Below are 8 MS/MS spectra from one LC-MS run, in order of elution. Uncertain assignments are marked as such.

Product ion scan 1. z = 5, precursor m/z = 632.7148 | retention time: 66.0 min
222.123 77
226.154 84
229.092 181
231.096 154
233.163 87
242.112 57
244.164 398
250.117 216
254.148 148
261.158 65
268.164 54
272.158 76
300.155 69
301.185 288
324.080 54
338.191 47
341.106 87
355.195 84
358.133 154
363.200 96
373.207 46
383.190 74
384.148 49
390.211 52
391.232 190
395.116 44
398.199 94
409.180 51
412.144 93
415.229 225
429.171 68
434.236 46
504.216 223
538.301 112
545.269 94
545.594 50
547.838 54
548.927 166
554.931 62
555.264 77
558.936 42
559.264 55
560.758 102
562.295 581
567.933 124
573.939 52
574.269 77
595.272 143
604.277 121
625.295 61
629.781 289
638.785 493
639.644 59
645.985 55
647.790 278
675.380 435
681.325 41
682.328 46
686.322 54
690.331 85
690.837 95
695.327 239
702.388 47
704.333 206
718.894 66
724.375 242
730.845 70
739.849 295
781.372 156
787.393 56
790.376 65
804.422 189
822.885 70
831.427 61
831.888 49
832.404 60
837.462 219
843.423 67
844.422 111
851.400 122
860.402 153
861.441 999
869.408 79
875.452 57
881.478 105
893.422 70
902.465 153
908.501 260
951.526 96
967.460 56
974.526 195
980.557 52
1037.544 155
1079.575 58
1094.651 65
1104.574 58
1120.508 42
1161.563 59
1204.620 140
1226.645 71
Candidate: AAEHH[+57.0215]GTMYGLSSLATTGITEIGELFNGPK
Confidence: very low, 20%
Runners-up: [+57.0215]-AAEHHGTMYGLSSLATTGITEIGELFNGPK (very low, 5%); anything else (medium, 75%)
Peaks accounted for for the leading candidate:
226.154,y2-H2O
244.164,y2
254.148,internal SLA-H2O
272.158,internal SLA
300.155,internal EIG
301.185,y3
338.191,y6++
373.207,internal SLAT
398.199,y4-NH3
409.180,b4
415.229,y4
545.269,y5-NH3
562.295,y5
675.380,y6
686.322,b20+++
787.393,y7-NH3
804.422,y7
843.423,y8-H2O
844.422,y8-NH3
861.441,y8
974.526,y9
1204.620,y11

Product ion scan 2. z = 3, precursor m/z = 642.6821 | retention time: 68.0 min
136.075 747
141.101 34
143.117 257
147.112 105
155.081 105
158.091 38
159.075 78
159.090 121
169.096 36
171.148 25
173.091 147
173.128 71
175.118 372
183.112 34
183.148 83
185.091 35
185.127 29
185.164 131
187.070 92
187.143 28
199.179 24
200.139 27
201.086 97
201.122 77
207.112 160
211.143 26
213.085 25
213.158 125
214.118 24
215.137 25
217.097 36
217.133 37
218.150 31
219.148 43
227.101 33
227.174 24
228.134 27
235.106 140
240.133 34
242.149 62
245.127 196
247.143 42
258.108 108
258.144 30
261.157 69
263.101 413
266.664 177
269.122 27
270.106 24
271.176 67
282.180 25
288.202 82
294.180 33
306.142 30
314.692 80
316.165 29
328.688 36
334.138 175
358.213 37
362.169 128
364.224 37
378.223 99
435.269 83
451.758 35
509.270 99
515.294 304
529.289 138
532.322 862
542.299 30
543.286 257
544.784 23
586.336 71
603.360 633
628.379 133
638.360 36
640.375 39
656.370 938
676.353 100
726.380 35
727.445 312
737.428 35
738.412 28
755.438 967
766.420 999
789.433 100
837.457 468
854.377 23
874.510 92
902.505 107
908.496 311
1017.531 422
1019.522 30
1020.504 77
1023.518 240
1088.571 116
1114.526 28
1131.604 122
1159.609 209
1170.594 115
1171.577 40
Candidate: ERGSILVFDAAYAPFIR picked at isotope +1
Confidence: high, 99%
Runners-up: none in contention
Calculated monoisotopic mass: 1924.0207 Da; Intensity explained: 85%; Cleavages seen: 12 of 16; Species: Phaeodactylum tricornutum
Peaks accounted for:
136.075,immonium Y
141.101,internal AP-CO
158.091,y1-NH3
159.075,internal DA-CO
169.096,internal AP
173.128,internal SI-CO
175.118,y1
183.112,internal SI-H2O
185.164,internal LV-CO
187.070,internal DA
199.179,internal IL-CO
201.122,internal SI
207.112,internal AY-CO
213.158,internal LV
217.133,internal PF-CO
219.148,internal VF-CO
227.174,internal IL
235.106,internal AY
240.133,internal GSI-H2O
245.127,internal PF
247.143,internal VF
258.108,internal DAA
258.144,internal GSI
261.157,internal FI
263.101,internal FD
266.664,y4++
269.122,b2-NH3
271.176,y2-NH3
288.202,y2
306.142,internal AAY
316.165,internal APF
328.688,b6++
334.138,internal FDA
358.213,internal PFI
362.169,internal VFD
378.223,b7++
435.269,y3
451.758,b8++
509.270,b9++
515.294,y4-NH3
532.322,y4
543.286,b5
544.784,b10++
586.336,y5-NH3
603.360,y5
628.379,a6
638.360,b6-H2O
656.370,b6
727.445,a7
737.428,b7-H2O
738.412,b7-NH3
755.438,b7
766.420,y6
837.457,y7
874.510,a8
902.505,b8
908.496,y8
1017.531,b9
1023.518,y9
1088.571,b10
1131.604,a11
1159.609,b11
1170.594,y10

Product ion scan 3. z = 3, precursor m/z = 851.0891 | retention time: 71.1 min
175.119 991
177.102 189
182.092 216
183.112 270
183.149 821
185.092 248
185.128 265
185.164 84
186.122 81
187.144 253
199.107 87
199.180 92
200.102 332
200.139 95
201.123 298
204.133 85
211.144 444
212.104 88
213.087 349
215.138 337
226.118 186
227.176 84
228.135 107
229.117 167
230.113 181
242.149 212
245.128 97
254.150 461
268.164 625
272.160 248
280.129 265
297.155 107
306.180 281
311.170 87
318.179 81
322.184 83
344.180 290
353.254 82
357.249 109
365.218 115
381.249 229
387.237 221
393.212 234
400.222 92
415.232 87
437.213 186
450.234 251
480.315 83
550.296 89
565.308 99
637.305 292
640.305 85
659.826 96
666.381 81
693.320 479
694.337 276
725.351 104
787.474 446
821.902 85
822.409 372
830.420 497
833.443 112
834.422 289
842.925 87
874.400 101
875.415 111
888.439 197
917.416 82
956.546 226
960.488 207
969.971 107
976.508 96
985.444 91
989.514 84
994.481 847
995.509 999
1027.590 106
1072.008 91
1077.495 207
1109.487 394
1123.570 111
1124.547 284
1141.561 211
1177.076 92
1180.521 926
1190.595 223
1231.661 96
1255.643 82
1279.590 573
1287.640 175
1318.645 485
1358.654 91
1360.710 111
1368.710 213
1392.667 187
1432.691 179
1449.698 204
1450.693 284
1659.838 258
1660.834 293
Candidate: QAPLGFYDPLGLVADGDQEKFDR
Confidence: high, 99%
Runners-up: none in contention
Calculated monoisotopic mass: 2550.2391 Da; Intensity explained: 38%; Cleavages seen: 12 of 22; Species: Phaeodactylum tricornutum
Peaks accounted for:
175.119,y1
182.092,b2-H2O
200.102,b2
268.164,internal PLG
280.129,b3-NH3
297.155,b3
318.179,internal LGF
381.249,internal PLGL
393.212,b4-NH3
415.232,internal PLGF
437.213,y3
450.234,b5-NH3
480.315,internal PLGLV
565.308,y4
640.305,y11++
693.320,internal PLGFYD
725.351,y13++
821.902,y15-NH3++
822.409,y6
830.420,y15++
874.400,b8-H2O
1109.487,y9
1141.561,b11-H2O
1180.521,y10
1255.643,b12-NH3
1279.590,y11
1392.667,y12
1449.698,y13
1450.693,y13 iso1
1659.838,y15
1660.834,y15 iso1

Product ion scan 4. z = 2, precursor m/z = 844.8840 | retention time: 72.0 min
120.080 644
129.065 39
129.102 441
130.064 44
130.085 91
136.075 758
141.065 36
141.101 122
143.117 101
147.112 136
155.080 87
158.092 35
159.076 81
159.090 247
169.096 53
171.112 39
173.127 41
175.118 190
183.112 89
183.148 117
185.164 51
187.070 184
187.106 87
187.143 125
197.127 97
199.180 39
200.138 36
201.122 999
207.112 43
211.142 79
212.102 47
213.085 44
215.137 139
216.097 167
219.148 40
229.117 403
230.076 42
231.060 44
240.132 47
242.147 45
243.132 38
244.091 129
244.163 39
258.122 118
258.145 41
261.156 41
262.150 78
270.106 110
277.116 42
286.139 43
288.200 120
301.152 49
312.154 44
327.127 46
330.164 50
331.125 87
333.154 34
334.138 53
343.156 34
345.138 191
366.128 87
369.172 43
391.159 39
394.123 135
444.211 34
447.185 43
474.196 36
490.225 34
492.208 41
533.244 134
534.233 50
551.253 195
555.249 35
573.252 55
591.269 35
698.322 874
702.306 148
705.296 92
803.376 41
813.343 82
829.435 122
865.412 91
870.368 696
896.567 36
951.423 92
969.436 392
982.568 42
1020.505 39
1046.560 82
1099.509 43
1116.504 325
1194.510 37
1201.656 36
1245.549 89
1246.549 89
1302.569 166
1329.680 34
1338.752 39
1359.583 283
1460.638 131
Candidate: DITGGEFVGDFRNDF
Confidence: high, 99%
Runners-up: none in contention
Calculated monoisotopic mass: 1687.7478 Da; Intensity explained: 58%; Cleavages seen: 10 of 14
Peaks accounted for:
120.080,immonium F
141.065,internal TG-H2O
159.076,internal TG
187.070,internal GE
187.143,internal IT-CO
197.127,internal IT-H2O
201.122,a2
215.137,internal IT
216.097,internal TGG
229.117,b2
230.076,internal ND
244.091,internal GGE
277.116,internal EF
312.154,b3-H2O
330.164,b3
334.138,internal GEF
345.138,internal TGGE
369.172,b4-H2O
391.159,internal GGEF
444.211,b5
533.244,y4-H2O
534.233,y4-NH3
551.253,y4
573.252,b6
698.322,y5
702.306,b7-H2O
813.343,y6
870.368,y7
951.423,y8-H2O
969.436,y8
1116.504,y9
1245.549,y10
1246.549,y10 iso1
1302.569,y11
1359.583,y12
1460.638,y13

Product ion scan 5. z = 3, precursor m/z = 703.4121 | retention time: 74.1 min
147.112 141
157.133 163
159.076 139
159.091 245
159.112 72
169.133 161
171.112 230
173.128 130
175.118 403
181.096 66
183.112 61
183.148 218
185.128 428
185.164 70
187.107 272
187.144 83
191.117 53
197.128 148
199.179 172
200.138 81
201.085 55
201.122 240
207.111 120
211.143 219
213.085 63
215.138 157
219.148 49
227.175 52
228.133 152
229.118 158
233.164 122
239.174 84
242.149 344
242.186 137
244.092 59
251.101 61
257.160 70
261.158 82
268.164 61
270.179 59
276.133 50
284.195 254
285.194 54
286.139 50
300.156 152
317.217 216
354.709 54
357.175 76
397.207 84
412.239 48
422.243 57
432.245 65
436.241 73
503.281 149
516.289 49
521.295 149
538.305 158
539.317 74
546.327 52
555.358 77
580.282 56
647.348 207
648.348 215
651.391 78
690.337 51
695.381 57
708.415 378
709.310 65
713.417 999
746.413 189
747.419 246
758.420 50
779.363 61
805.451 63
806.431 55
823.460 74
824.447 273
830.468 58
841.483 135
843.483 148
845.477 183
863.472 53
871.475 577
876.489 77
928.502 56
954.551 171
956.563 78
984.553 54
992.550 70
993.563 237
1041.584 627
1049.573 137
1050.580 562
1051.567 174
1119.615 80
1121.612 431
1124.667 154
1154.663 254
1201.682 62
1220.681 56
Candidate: R[+14.0157]GPNVIGYIGLLQPLADGLK
Confidence: fairly high, 85%
Runners-up: anything else (very low, 15%)
Calculated monoisotopic mass: 2107.2154 Da; Intensity explained: 40%; Cleavages seen: 13 of 19; Species: Phaeodactylum tricornutum
Peaks accounted for:
147.112,y1
159.112,y3++
242.186,y2-H2O
244.092,internal ADG
270.179,internal VIG
284.195,internal IGL
286.139,internal DGL
300.156,internal LAD
317.217,y3
354.709,b7++
357.175,internal LADG
397.207,internal PLAD
412.239,y8-H2O++
432.245,y4
436.241,b8++
503.281,y5
521.295,b10++
538.305,b5
651.391,b6
708.415,b7
713.417,y7
823.460,y8-H2O
824.447,y8-NH3
830.468,b16-NH3++
841.483,y8
843.483,a8
871.475,b8
954.551,y9
956.563,a9
984.553,b9
1041.584,b10
1124.667,y11
1154.663,b11

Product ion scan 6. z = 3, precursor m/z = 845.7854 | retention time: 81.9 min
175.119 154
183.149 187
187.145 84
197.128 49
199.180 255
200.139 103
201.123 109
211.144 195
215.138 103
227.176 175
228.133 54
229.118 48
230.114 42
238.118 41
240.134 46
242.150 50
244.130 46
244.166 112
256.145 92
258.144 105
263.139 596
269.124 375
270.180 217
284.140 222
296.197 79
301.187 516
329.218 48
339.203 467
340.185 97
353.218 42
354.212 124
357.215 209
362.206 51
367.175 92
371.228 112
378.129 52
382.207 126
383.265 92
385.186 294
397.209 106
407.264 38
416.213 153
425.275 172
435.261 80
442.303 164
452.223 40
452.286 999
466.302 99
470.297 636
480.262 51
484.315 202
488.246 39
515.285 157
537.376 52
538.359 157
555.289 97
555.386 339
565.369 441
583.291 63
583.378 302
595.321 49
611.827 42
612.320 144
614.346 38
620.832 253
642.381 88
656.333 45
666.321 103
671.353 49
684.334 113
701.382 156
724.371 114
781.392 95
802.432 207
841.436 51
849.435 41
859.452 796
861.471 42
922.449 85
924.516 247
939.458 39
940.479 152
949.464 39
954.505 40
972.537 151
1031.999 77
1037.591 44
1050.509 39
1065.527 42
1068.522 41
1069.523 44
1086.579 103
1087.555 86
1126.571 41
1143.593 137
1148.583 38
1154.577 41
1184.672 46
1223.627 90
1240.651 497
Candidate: LLPWTPIEGWTPGNLGTSVVDGPK picked at isotope +1
Confidence: fairly high, 95%
Runners-up: none in contention
Calculated monoisotopic mass: 2533.3217 Da; Intensity explained: 39%; Cleavages seen: 14 of 23; Species: Phaeodactylum tricornutum
Peaks accounted for:
199.180,a2
227.176,b2
244.166,y2
258.144,y5++
269.124,internal PGN
301.187,y3
340.185,internal PIE
367.175,internal PWT-H2O
382.207,internal PGNL
385.186,internal PWT
397.209,internal PIEG
416.213,y4
515.285,y5
583.291,internal PIEGW
595.321,internal PWTPI
611.827,y13-H2O++
612.320,y13-NH3++
614.346,y6
620.832,y13++
671.353,y14++
684.334,internal PIEGWT
701.382,y7
724.371,internal PWTPIE
802.432,y8
841.436,y9-H2O
859.452,y9
972.537,y10
1086.579,y11
1126.571,y12-NH3
1143.593,y12
1154.577,y22++
1223.627,y13-NH3
1240.651,y13

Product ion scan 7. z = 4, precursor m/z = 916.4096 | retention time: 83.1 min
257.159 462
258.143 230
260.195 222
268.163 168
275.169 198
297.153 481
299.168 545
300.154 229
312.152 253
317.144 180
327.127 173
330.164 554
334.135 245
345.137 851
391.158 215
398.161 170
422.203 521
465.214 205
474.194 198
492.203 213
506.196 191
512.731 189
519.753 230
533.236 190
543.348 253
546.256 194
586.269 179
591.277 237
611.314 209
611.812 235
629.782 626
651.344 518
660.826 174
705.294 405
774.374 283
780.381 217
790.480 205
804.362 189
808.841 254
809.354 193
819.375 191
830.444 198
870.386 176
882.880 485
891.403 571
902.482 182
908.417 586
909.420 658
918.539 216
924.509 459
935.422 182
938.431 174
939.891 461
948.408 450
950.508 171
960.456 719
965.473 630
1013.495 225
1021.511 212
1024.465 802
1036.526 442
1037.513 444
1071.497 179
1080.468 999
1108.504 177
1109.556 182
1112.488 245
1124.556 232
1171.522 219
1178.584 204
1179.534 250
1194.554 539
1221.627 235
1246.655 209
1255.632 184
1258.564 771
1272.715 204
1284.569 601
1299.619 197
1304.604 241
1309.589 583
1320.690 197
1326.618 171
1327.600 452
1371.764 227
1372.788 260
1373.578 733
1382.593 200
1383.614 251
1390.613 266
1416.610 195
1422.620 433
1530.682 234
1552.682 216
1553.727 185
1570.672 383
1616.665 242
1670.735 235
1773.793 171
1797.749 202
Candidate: DITGGEFVGDFRNDFIDFGWDSFDEETKM[+15.9949]QK picked at isotope +1
Confidence: high, 98%
Runners-up: none in contention
Calculated monoisotopic mass: 3660.5991 Da; Intensity explained: 41%; Cleavages seen: 15 of 30
Peaks accounted for:
257.159,y2-H2O
258.143,y2-NH3
275.169,y2
312.152,b3-H2O
330.164,b3
334.135,internal GEF
345.137,internal TGGE
391.158,internal GGEF
422.203,y3
506.196,internal DFGW
512.731,y8++
586.269,y9++
629.782,y10++
651.344,y5
780.381,y6
808.841,y13++
819.375,b8
909.420,y7
939.891,y15++
948.408,y23+++
960.456,y8-CH4SO
1024.465,y8
1171.522,y9
1194.554,y10-CH4SO
1258.564,y10
1309.589,y11-CH4SO
1373.578,y11
1390.613,b13-H2O
1552.682,y13-CH4SO
1616.665,y13
1670.735,b15
1773.793,y30++

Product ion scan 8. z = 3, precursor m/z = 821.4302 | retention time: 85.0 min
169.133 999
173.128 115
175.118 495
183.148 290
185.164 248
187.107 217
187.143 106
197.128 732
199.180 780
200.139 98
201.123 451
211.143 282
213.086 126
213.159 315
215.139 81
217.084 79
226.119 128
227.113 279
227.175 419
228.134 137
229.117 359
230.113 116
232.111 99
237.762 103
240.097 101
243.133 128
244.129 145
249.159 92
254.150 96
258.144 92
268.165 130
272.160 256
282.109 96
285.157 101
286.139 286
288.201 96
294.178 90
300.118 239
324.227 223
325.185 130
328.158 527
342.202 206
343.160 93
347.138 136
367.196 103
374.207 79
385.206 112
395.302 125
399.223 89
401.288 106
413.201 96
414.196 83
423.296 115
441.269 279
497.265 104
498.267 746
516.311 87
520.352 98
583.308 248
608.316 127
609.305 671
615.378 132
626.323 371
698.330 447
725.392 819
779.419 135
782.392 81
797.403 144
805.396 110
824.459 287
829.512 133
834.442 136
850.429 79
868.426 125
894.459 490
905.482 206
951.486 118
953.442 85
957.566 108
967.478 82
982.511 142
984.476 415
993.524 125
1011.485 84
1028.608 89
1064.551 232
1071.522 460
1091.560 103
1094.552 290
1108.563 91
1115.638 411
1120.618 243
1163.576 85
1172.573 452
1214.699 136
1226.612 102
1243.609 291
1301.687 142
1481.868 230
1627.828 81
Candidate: LLPVPDSIGLDVATSC[+57.0215]VVQGLTAH
Confidence: fairly high, 90%
Runners-up: none in contention
Calculated monoisotopic mass: 2461.2887 Da; Intensity explained: 44%; Cleavages seen: 16 of 23; Species: Phaeodactylum tricornutum
Peaks accounted for:
199.180,a2
227.113,y2
227.175,b2
254.150,internal VAT-H2O
258.144,internal SIG
272.160,internal VAT
282.109,internal PDS-H2O
285.157,internal VQG
286.139,internal GLD
294.178,internal PVP
300.118,internal PDS
324.227,b3
328.158,y3
347.138,internal SC[+57.0215]V
385.206,internal GLDV
395.302,a4
399.223,internal IGLD
413.201,internal PDSI
423.296,b4
498.267,y5
520.352,b5
583.308,internal PDSIGL
608.316,y6-H2O
609.305,y6-NH3
626.323,y6
725.392,y7
805.396,y16-H2O++
824.459,y8
984.476,y9
1011.485,y20-H2O++
1071.522,y10
1120.618,b11
1172.573,y11
1243.609,y12
1627.828,y16

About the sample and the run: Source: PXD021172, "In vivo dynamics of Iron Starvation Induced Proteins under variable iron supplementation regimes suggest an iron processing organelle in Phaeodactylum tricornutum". This one is from Phaeodactylum tricornutum. Sample details: material: cells. Proteins were cut into peptides with trypsin. The measurements were made on Q Exactive Plus.